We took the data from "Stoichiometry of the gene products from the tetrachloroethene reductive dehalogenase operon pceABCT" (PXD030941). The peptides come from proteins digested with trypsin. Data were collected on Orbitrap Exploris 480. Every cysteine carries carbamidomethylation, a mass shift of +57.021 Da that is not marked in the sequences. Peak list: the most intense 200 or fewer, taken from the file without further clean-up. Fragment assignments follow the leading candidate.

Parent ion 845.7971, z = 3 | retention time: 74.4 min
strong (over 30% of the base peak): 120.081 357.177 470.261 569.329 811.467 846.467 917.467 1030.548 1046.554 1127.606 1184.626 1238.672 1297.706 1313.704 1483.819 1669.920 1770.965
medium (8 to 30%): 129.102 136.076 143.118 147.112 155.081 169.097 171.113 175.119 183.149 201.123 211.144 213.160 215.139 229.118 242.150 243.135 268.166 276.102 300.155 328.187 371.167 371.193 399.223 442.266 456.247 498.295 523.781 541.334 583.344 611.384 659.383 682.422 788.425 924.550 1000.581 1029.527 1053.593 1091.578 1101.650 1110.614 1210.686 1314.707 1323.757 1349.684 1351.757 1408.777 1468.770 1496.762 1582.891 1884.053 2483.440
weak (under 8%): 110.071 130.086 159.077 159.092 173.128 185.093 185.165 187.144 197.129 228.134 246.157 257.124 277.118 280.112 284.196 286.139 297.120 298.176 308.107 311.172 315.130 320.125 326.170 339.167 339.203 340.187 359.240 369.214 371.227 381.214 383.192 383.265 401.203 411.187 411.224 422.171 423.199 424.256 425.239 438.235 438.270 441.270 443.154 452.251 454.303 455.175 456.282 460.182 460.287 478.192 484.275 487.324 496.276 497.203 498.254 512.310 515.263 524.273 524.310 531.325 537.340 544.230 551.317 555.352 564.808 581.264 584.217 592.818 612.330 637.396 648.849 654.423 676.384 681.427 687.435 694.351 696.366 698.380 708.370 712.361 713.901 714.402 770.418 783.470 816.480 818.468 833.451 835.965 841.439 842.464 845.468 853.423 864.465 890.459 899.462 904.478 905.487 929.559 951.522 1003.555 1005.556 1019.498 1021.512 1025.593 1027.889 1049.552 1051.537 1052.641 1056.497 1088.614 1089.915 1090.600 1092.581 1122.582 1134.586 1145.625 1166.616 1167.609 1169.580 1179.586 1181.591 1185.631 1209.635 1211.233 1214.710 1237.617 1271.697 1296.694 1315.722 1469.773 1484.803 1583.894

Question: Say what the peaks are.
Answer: y1 +R 175.119; y2 +A 246.157; y3 +I 359.240; y4 +T 460.287; y5 +A 531.325; y6 +Q 659.383; y7 +E 788.425; y8 +E 917.467; y9 +L 1030.548; y10 +P 1127.606; y11 +G 1184.626; y11 2+ 592.818; y12 +L 1297.706; b5 611.384; b6 +A 682.422; b7 +E 811.467; b8 +I 924.550; b9 +E 1053.593; b10 +G 1110.614; b11 +Q 1238.672; b12 +L 1351.757; b12 2+ 676.384; b13 +G 1408.777; b21 2+ 1145.625; y7-H2O 770.418; y8-H2O 899.462; y11-H2O 1166.616; a7 783.470; a9 1025.593; a11 1210.686; a12 1323.757; int. LGP 268.166; int. EGQ-H2O 297.120; int. IEG 300.155; int. EGQ 315.130; int. PLE 340.187; y11-H2O 13C 1167.609; y11 13C 1185.631

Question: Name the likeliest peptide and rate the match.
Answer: IRDILAEIEGQLGPLEEQATIAR (confidence 0.99)

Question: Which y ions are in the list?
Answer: y1, y2, y3, y4, y5, y6, y7, y8, y9, y10, y11 and y12.